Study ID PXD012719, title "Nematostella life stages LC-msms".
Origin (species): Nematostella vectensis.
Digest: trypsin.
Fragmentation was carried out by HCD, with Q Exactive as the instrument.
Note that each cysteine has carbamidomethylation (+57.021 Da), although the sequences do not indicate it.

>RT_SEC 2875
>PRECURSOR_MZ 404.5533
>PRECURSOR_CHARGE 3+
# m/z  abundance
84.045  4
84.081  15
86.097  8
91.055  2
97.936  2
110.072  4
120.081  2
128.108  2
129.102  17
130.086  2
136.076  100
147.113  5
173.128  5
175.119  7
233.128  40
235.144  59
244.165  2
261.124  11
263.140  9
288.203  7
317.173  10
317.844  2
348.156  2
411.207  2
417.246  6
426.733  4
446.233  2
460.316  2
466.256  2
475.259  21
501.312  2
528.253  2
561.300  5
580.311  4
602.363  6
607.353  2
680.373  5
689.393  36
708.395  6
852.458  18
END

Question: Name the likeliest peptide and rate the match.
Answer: YVPYSTTRPK (high, 99%)

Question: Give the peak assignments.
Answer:
84.081: K-NH3 immonium
129.102: y1-H2O
130.086: y1-NH3
136.076: Y immonium
147.113: y1
233.128: internal-PY-CO
235.144: a2
244.165: y2
261.124: internal-PY
263.140: b2
317.173: y8 3+
348.156: internal-PYS
426.733: y7 2+
446.233: internal-STTR
466.256: y8-H2O 2+
475.259: y8 2+
501.312: y4
602.363: y5
689.393: y6
852.458: y7